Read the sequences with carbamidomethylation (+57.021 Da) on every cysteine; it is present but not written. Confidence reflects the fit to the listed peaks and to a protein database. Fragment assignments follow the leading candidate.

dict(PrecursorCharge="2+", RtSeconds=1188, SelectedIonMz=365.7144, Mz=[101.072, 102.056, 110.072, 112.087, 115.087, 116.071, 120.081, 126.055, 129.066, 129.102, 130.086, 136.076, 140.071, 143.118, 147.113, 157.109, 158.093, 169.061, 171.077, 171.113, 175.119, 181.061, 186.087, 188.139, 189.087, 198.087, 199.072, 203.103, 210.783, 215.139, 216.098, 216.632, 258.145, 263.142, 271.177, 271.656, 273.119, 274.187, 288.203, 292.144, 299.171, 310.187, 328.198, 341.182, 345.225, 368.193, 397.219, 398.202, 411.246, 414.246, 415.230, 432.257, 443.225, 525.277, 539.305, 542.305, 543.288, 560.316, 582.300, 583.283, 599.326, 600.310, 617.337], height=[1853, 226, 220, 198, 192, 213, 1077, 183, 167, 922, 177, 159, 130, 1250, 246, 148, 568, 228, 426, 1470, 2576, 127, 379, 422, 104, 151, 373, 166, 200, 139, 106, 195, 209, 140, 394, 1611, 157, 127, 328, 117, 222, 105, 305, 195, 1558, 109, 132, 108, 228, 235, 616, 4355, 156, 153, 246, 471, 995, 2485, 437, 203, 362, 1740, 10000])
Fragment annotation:
- 175.119: y1 +R
- 288.203: y2 +L
- 345.225: y3 +G
- 432.257: y4 +S
- 216.632: y4^2
- 560.316: y5 +Q
- 617.337: y6 +G
- 171.113: b2 +LG
- 299.171: b3 +Q
- 443.225: b5 +SG
- 157.109: y1-18
- 158.093: y1-17
- 328.198: y3-17
- 414.246: y4-18
- 415.230: y4-17
- 542.305: y5-18
- 543.288: y5-17
- 271.656: y5-18^2
- 599.326: y6-18
- 600.310: y6-17
- 368.193: b4-18
- 143.118: a2
- 271.177: a3
- 186.087: internal-GQ
- 198.087: internal-QS-18
- 216.098: internal-QS
- 258.145: internal-SGL
- 273.119: internal-GQS
- 101.072: Q immonium
- 112.087: R-17 immonium
Peptide call: LGQSGLR
Estimated confidence: 99%
Not ruled out: -
Formula: C30H55N11O10 | Calculated monoisotopic mass: 729.4133 Da | Matched intensity: 81% | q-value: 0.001 | Precursor neutral mass: 729.414 Da | Order not fixed by the main ion series: none

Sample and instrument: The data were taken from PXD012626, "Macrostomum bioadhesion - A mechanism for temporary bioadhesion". Material from Macrostomum lignano was analysed. Experimental condition: strain: DV1. Cleaved with trypsin. Fragmentation was carried out by HCD, with Q Exactive as the instrument.